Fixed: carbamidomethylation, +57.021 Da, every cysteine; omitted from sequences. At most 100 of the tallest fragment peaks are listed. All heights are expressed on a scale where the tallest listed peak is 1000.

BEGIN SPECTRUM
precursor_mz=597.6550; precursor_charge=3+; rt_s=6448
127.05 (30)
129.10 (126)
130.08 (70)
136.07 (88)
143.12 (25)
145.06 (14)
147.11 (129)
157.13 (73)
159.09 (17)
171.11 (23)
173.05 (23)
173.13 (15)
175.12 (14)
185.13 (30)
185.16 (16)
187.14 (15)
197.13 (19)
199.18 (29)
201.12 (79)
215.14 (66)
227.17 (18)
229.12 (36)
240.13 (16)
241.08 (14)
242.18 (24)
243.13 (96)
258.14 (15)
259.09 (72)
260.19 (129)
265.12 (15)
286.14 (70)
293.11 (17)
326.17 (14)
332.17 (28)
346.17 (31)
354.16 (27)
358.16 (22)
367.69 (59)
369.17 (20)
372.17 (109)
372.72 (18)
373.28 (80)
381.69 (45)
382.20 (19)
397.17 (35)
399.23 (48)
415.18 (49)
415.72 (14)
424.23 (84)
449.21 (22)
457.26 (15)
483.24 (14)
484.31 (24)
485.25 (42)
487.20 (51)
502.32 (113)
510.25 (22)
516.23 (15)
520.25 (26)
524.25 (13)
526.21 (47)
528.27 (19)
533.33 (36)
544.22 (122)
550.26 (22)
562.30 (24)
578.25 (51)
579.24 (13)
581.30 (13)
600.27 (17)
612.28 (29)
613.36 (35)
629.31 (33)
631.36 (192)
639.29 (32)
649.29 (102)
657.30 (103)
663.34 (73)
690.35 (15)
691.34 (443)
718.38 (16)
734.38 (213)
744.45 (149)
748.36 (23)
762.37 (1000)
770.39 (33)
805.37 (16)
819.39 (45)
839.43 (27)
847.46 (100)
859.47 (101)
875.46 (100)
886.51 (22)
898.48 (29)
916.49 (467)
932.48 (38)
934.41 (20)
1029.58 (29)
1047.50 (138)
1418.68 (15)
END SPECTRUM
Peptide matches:
1. IERYEAIGN(+0.98)LEEILK | very strong
Modifications: deamidation on N9
Formula: C80H131N19O27
Monoisotopic mass: 1789.9462 Da
Intensity explained: 80%
Measured neutral mass: 1789.943 Da
Labelled peaks: 762.37 b_6, 916.49 y_8, 691.34 b_5, 734.38 a_6, 631.36 y_5, 744.45 y_6, 1047.50 b_9, 147.11 y_1, 260.19 y_2, 129.10 y_1-18, 502.32 y_4, 372.17 int(LEE), 859.47 y_7, 875.46 b_7, 847.46 a_7, 243.13 b_2, 136.07 immonium Y, 373.28 y_3, 201.12 int(N(+0.98)L-28), 157.13 int(AI-28), 663.34 a_5, 259.09 int(EE), 286.14 int(IGN(+0.98)), 130.08 y_1-17, 215.14 a_2, 578.25 int(ERYE), 487.20 int(N(+0.98)LEE), 415.18 int(GN(+0.98)LE), 399.23 b_3, 381.69 b_6^2, 485.25 int(LEEI), 932.48 b_8, 229.12 int(N(+0.98)L), 346.17 b_5^2, 185.13 int(AI), 199.18 int(IL-28), 898.48 y_8-18, 1029.58 y_9, 354.16 int(LEE-18), 839.43 y_14^2, 520.25 int(RYEA), 143.12 int(IG-28), 242.18 y_2-18, 484.31 y_4-18, 562.30 b_4, 173.05 int(GN(+0.98)), 171.11 int(IG), 358.16 int(N(+0.98)LE), 449.21 int(ERY), 372.72 y_6^2, 227.17 int(IL), 293.11 int(YE), 187.14 y_3^2, 265.12 int(YE-28), 1418.68 b_12, 241.08 int(EE-18), 524.25 b_9^2

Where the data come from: Cleaved with trypsin. Acquisition: HCD on Q Exactive Plus.